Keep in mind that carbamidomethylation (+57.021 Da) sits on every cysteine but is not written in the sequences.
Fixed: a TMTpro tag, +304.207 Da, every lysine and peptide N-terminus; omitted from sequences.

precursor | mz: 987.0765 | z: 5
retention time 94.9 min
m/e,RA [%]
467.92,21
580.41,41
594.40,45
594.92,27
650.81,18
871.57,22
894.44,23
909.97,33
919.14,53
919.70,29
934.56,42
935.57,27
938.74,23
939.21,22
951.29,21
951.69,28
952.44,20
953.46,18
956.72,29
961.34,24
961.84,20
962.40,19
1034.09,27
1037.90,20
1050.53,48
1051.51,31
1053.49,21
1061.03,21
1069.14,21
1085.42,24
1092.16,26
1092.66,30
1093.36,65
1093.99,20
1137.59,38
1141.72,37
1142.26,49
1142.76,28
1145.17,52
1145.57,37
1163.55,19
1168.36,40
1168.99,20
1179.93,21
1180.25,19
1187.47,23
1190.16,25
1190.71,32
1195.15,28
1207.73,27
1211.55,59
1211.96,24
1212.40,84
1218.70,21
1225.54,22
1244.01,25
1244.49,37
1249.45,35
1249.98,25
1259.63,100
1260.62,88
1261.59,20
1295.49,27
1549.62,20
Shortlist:
1. EPGEYAVHIMCDDEDIKDSPYMAFIHPATGGYNPDLVR (confidence 90%)
PTMs: only the fixed ones | Elemental formula: C206[13C]14H330N50[15N]4O68S3 | Calculated mass: 4930.3538 Da | Protein: Filamin-B (FLNB, O75369) | Protein's organism: Homo sapiens | Precursor neutral mass: 4930.346 Da
Peak annotations:
1259.63 → y12
1037.90 → y25+++
1211.55 → y29+++
951.29 → b6
1050.53 → b7
1187.47 → b8
594.40 → b8++
650.81 → b9++
938.74 → b19+++
1069.14 → b22+++
1092.66 → b23+++
1141.72 → b24+++
1051.51 → b7 isotope
1260.62 → y12 isotope

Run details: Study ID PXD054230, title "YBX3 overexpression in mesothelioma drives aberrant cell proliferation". Sample source (organism): Homo sapiens. Recorded for this sample: material: cultured cells; mixed conditions: mesothelioma patient-derived cell lines 7T, 8T, 13T and healthy primary control cells. Proteolysis was carried out with trypsin. Instrument: Orbitrap Fusion Lumos, CID. Low-resolution MS/MS; allow 0.5 m/z on fragment masses.